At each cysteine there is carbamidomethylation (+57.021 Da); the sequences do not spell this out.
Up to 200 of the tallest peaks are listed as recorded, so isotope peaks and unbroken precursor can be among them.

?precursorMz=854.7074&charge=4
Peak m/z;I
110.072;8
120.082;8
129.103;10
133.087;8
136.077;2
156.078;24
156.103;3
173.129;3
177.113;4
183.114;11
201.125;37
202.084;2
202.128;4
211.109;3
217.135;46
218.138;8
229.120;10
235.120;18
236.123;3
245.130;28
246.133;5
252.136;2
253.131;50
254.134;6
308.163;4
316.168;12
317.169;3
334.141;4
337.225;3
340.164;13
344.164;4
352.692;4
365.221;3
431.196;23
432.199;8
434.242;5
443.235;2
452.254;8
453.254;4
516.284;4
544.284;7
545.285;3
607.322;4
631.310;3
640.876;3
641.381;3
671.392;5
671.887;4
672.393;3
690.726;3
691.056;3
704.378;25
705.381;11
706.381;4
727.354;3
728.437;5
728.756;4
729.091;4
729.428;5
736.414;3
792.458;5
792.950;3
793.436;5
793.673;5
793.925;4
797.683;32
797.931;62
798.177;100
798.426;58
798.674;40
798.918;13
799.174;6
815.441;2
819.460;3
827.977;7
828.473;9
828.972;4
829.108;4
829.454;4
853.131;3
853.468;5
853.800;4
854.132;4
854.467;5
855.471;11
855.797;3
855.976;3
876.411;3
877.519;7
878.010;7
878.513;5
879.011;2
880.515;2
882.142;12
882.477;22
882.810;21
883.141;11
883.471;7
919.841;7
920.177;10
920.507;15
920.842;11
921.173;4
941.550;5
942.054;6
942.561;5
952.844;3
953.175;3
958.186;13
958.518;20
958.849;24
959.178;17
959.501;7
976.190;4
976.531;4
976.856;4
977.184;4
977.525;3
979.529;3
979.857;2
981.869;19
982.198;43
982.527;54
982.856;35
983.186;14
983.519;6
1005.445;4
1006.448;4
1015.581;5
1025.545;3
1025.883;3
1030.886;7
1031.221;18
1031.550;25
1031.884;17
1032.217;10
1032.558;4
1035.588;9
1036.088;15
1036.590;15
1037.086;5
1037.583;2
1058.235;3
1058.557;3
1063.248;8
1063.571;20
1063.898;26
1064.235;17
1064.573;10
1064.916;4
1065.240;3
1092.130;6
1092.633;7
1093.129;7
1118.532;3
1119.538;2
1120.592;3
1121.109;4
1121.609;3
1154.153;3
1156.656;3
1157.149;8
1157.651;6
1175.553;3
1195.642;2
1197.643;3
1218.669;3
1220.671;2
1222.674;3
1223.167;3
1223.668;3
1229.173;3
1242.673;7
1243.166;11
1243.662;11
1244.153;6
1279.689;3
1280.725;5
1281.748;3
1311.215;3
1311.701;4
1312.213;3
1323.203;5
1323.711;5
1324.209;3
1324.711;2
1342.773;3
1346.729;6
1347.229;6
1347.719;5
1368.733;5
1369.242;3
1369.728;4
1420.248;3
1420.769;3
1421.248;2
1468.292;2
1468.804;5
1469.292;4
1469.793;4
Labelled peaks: 110.072 -> imm. H, 120.082 -> imm. F, 156.078 -> y(1), 201.125 -> a(2), 202.128 -> a(2) iso1, 211.109 -> b(2)-18, 229.120 -> b(2), 235.120 -> y(2)-18, 236.123 -> y(2)-18 iso1, 252.136 -> internal PPG, 253.131 -> y(2), 254.134 -> y(2) iso1, 308.163 -> b(3)-18, 316.168 -> internal PFA, 317.169 -> internal GMK, 334.141 -> internal FAD, 340.164 -> y(3), 352.692 -> y(7)(2+), 365.221 -> internal IPPG, 431.196 -> internal PFAD, 432.199 -> internal PFAD iso1, 452.254 -> internal PPGIS, 453.254 -> internal PPGIS iso1, 516.284 -> a(5), 544.284 -> b(5), 545.285 -> b(5) iso1, 607.322 -> y(6), 631.310 -> internal PFADLS, 671.392 -> y(13)(2+), 690.726 -> y(20)(3+), 691.056 -> y(20)(3+) iso1, 704.378 -> y(7), 705.381 -> y(7) iso1, 706.381 -> y(7) iso2, 792.458 -> y(15)(2+), 797.683 -> y(30)(4+), 797.931 -> y(30)(4+) iso1, 798.177 -> y(30)(4+) iso2, 798.426 -> y(30)(4+) iso3, 819.460 -> y(16)-17(2+), 827.977 -> y(16)(2+), 828.473 -> y(16)(2+) iso1, 828.972 -> y(16)(2+) iso2, 877.519 -> y(17)(2+), 882.142 -> y(25)(3+), 882.477 -> y(25)(3+) iso1, 882.810 -> y(25)(3+) iso2, 883.141 -> y(25)(3+) iso3, 919.841 -> y(26)(3+), 920.177 -> y(26)(3+) iso1, 920.507 -> y(26)(3+) iso2, 920.842 -> y(26)(3+) iso3, 941.550 -> y(18)(2+), 942.054 -> y(18)(2+) iso1, 942.561 -> y(18)(2+) iso2, 958.186 -> y(27)(3+), 958.518 -> y(27)(3+) iso1, 958.849 -> y(27)(3+) iso2, 959.178 -> y(27)(3+) iso3, 981.869 -> y(28)(3+), 982.198 -> y(28)(3+) iso1, 982.527 -> y(28)(3+) iso2, 982.856 -> y(28)(3+) iso3, 1015.581 -> y(10), 1030.886 -> y(29)(3+), 1031.221 -> y(29)(3+) iso1, 1031.550 -> y(29)(3+) iso2, 1031.884 -> y(29)(3+) iso3, 1035.588 -> y(20)(2+), 1036.088 -> y(20)(2+) iso1, 1036.590 -> y(20)(2+) iso2, 1037.086 -> y(20)(2+) iso3, 1063.248 -> y(30)(3+), 1092.130 -> y(21)(2+), 1092.633 -> y(21)(2+) iso1, 1093.129 -> y(21)(2+) iso2, 1156.656 -> y(22)(2+), 1157.149 -> y(22)(2+) iso1, 1157.651 -> y(22)(2+) iso2
First choice: EVPFADLSNMEIGMKVALEGLRPTIPPGISPH
ID confidence: almost certain
Modifications: none
Calculated monoisotopic mass: 3414.7680 Da
Precursor error: +9.5 ppm
Intensity explained: 63%
Bonds covered: 20 of 31
From protein: Scaffold protein ILK (ILK, Q13418)
Protein positions: 389-420
Measured neutral mass: 3414.800 Da
Order taken from the database: E1-V2, S8-M10, G13-M14, L18-E19, G20-R22, P23-I25, P27-I29

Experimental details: Sample: Homo sapiens. The experiment used HCD for fragmentation.